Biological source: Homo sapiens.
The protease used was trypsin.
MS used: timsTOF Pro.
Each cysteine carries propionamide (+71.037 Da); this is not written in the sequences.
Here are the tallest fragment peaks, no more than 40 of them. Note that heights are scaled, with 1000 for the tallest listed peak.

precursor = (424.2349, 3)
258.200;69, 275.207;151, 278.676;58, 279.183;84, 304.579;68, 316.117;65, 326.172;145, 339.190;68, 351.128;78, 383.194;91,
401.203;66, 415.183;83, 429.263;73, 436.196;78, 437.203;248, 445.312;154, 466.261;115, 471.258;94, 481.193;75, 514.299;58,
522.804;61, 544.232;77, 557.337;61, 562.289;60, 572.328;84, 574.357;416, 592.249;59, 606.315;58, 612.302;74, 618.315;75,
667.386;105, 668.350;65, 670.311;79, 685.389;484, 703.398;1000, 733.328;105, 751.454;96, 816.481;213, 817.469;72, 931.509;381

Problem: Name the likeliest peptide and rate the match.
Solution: EPIDIEEGIKK
P(correct): 99%
Alternative assignments: none in contention

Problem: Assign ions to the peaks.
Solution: 275.207 y2, 445.312 y4, 574.357 y5, 703.398 y6, 816.481 y7, 931.509 y8, 466.261 y8 2+, 522.804 y9 2+, 278.676 y5-H2O 2+, 685.389 y6-H2O, 437.203 b4-H2O, 326.172 internal PID

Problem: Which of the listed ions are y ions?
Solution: y2, y4, y5, y6, y7, y8 and y9.

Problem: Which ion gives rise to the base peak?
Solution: m/z 703.398 is identified as y6, representing the last 6 residues (EEGIKK), charge 1+.